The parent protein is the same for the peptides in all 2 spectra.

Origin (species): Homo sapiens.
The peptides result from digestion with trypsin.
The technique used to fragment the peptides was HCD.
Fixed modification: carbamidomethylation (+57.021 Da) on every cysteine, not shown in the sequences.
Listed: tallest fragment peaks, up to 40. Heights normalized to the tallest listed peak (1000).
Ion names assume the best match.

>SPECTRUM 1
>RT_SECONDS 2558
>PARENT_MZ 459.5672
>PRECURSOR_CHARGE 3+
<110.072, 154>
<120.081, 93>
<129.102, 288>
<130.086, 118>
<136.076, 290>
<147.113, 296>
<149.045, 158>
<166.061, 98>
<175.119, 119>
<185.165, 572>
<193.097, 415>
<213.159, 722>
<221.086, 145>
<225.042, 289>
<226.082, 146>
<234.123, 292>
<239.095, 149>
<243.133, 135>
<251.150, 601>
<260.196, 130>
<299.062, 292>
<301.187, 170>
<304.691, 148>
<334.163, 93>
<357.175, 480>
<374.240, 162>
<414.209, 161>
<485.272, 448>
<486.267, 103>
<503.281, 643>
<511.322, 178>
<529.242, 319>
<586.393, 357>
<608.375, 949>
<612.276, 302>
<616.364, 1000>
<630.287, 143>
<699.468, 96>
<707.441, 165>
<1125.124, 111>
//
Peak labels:
imm. H	110.072
y1-H2O+	129.102
y1-NH3+	130.086
imm. Y	136.076
y1+	147.113
int IE	243.133
b2+	251.150
y2+	260.196
int IEN	357.175
y3+	374.240
b3+	414.209
y4-H2O+	485.272
y4+	503.281
b4+	529.242
b5-H2O+	612.276
y5+	616.364
b5+	630.287
Proposed sequence: IHYDTMIENLK
Confidence: near certain

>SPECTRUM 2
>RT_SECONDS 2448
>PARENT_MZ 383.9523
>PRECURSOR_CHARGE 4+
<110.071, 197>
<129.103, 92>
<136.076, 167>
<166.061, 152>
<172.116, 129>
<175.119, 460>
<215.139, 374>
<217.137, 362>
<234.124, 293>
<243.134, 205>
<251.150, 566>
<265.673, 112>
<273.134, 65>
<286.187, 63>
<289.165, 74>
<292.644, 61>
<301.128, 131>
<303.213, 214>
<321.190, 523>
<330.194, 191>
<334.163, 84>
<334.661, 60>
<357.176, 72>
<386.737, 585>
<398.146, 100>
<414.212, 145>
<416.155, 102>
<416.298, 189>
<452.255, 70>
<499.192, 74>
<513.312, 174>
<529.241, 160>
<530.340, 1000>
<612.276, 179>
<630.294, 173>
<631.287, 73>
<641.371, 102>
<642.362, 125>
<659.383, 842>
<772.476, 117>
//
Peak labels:
imm. H	110.071
imm. Y	136.076
y1+	175.119
int IE-CO	215.139
int IE	243.134
b2+	251.150
y4++	265.673
int HY-CO	273.134
y2-NH3+	286.187
int HY	301.128
y2+	303.213
y5-H2O++	321.190
y5++	330.194
int IEN	357.176
y6++	386.737
b3+	414.212
int HYD	416.155
y3+	416.298
y7++	452.255
y4-NH3+	513.312
b4+	529.241
y4+	530.340
b5-H2O+	612.276
b5+	630.294
y5-H2O+	641.371
y5-NH3+	642.362
y5+	659.383
Proposed sequence: IHYDTMIENLKR
Confidence: near certain

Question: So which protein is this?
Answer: LIM/homeobox protein Lhx6 (LHX6, Q9UPM6).

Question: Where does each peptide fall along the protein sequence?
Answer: IHYDTMIENLK (183-193), IHYDTMIENLKR (183-194).

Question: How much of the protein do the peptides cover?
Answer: 12 of its 363 residues (3%).